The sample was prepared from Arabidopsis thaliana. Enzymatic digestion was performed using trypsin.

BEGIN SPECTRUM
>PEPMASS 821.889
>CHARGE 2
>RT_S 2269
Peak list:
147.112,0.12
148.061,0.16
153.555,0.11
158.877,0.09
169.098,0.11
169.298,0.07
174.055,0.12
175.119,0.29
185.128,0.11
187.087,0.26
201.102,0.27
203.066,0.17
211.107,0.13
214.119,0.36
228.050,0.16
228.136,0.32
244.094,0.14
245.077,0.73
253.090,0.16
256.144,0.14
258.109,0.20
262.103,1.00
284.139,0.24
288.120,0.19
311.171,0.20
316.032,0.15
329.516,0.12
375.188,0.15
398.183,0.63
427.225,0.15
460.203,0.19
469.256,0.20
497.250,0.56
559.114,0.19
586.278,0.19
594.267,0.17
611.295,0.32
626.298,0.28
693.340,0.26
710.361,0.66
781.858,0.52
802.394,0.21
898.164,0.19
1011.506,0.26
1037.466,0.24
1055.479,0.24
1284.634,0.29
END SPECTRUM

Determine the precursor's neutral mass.
1641.763 Da. Working: subtract the proton mass 1.00728 from the m/z, then multiply by 2.

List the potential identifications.
VNPWNVEATGEALNE
Reliability: 99%
Not ruled out: none in contention

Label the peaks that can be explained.
148.061: y1+
185.128: internal AL
214.119: b2+
228.136: internal LN
244.094: y2-H2O+
245.077: y2-NH3+
256.144: internal PW-CO
258.109: internal GEA
262.103: y2+
284.139: internal PW
288.120: internal TGE
311.171: b3+
375.188: y3+
398.183: internal NPW
469.256: a4+
497.250: b4+
594.267: b5-NH3+
611.295: b5+
626.298: internal PWNVE
693.340: b6-NH3+
710.361: b6+

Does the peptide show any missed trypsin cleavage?
It has none.

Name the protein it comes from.
Probable alpha,alpha-trehalose-phosphate synthase [UDP-forming] 7 (TPS7, Q9LMI0), residues 488 to 502.